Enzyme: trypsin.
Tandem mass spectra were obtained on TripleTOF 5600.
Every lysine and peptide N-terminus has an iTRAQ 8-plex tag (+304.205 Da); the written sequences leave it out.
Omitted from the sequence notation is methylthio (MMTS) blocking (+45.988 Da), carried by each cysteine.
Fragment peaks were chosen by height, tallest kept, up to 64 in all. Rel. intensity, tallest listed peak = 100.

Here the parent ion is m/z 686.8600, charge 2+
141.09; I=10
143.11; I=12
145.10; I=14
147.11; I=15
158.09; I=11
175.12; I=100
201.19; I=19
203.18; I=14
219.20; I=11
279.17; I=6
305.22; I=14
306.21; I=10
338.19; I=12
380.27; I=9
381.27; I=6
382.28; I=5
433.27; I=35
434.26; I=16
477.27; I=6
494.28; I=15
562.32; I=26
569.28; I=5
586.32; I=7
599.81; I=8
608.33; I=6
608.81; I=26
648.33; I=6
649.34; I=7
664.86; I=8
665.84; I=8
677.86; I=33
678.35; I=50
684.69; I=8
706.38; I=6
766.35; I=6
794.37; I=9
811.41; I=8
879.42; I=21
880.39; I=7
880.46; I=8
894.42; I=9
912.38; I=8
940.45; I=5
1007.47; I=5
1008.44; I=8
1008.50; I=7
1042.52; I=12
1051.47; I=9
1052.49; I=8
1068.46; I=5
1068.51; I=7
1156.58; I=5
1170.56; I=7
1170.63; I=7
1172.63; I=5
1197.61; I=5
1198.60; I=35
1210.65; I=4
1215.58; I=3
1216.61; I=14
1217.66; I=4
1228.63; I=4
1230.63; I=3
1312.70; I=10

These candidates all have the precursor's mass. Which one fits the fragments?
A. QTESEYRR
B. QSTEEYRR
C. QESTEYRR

Final answer: C, QESTEYRR.

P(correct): 90%
Fragment ions: y1 175.12, prec-NH3^2 678.35, b1 433.27, b7 1198.60, prec-H2O^2 677.86, b2 562.32, y3 494.28, b6 1042.52, y1-NH3 158.09, y6-NH3 794.37, b7^2 599.81, y6 811.41, b3 649.34, y7 940.45